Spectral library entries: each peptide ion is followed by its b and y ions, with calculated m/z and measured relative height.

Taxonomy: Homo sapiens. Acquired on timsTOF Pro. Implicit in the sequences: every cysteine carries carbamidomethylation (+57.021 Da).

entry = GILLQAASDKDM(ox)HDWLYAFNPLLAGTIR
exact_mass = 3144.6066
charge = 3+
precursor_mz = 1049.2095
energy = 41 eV
'284.197','58' [b3]
'288.203','57' [y2]
'446.272','98' [y4]
'517.309','50' [y5]
'525.340','62' [b5]
'596.377','9' [b6]
'630.393','11' [y6]
'667.414','58' [b7]
'668.375','53' [y12 2+]
'698.848','58' [b13 2+]
'724.917','65' [y13 2+]
'743.477','37' [y7]
'756.362','43' [b14 2+]
'840.530','67' [y8]
'849.401','84' [b15 2+]
'869.473','34' [b9]
'905.943','100' [b16 2+]
'943.999','25' [y16 2+]
'954.573','49' [y9]
'987.475','47' [b17 2+]
'997.568','36' [b10]
'1017.517','23' [y17 2+]
'1022.993','91' [b18 2+]
'1075.030','64' [y18 2+]
'1096.528','56' [b19 2+]
'1101.641','10' [y10]
'1112.595','26' [b11]
'1153.549','68' [b20 2+]
'1172.679','42' [y11]
'1202.076','47' [b21 2+]
'1240.107','58' [y21 2+]
'1259.630','68' [b12]
'1311.145','9' [y23 2+]
'1335.742','20' [y12]
END

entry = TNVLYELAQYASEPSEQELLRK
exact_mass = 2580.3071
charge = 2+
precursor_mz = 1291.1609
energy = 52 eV
'216.098','98' [b2]
'591.314','75' [b5]
'658.425','81' [y5]
'720.356','77' [b6]
'786.483','100' [y6]
'833.440','42' [b7]
'904.477','19' [b8]
'1032.536','25' [b9]
'1099.611','25' [y9]
'1315.685','18' [y11]
END

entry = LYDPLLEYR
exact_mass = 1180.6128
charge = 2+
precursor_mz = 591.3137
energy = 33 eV
'392.182','34' [b3]
'467.225','72' [y3]
'580.309','7' [y4]
'693.393','64' [y5]
'715.403','29' [b6]
'790.446','100' [y6]
'905.473','38' [y7]
'1068.536','17' [y8]
END